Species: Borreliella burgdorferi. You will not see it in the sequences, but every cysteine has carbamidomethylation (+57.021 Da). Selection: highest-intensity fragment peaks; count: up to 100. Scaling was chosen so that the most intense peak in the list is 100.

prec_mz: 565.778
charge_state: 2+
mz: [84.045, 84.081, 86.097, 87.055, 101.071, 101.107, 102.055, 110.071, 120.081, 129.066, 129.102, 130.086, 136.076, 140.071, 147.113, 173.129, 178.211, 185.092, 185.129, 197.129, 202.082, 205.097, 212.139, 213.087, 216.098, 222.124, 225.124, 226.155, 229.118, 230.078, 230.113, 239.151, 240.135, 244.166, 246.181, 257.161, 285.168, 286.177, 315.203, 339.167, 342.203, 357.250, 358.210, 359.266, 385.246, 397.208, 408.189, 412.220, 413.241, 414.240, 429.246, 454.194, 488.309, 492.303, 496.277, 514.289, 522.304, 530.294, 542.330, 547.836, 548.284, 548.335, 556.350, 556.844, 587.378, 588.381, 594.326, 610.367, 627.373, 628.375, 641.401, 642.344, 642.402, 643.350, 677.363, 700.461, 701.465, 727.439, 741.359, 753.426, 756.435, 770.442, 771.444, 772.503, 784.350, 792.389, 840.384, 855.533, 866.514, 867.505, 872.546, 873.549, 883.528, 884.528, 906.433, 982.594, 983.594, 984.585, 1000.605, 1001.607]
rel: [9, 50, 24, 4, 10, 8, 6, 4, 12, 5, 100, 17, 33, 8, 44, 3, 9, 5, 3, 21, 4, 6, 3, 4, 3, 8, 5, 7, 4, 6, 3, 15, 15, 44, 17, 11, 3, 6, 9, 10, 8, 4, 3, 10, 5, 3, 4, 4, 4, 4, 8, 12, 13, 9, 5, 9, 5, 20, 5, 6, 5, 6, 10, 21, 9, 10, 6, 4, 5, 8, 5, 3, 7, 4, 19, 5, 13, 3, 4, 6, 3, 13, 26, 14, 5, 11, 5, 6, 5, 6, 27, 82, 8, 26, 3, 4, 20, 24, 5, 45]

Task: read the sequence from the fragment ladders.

The precursor, m/z 565.778 with charge state 2+, has neutral mass 1129.541 Da.

y series read C-terminus first; origin at water plus a proton (19.018):
y1 147.113: +128.095 = K
y2 244.166: +97.053 = P
y3 315.203: +71.037 = A
y4 429.246: +114.043 = N
y5 530.294: +101.048 = T
y6 677.363: +147.069 = F
y7 792.389: +115.026 = D
y8 906.433: +114.044 = N
Between the last y ion and the whole peptide (MH+): 224.12 = an unassigned stretch

b ions, from the N-terminus, starting at a proton (1.007):
b? 225.124: +224.117 = an unassigned stretch
b? 339.167: +114.043 = N
b? 454.194: +115.027 = D

What the steps support is {224.117}NDFTNAPK; they leave the rest open.

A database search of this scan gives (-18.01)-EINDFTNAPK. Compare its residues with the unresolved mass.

Gap 224.117 -> (-18.01)-EI (224.116)
The peptide's calculated mass is 1129.540 Da.

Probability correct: 99%
What each peak is:
129.102  y1-H2O
84.081  Imm-K-NH3
244.166  y2
147.113  y1
86.097  Imm-L/I
197.129  a2
530.294  y5
677.363  y6
130.086  y1-NH3
454.194  b4
120.081  Imm-F
792.389  y7
339.167  b3
315.203  y3
84.045  a1
429.246  y4
101.107  Imm-K
226.155  y2-H2O
102.055  Imm-E
225.124  b2
412.220  y4-NH3
87.055  Imm-N
906.433  y8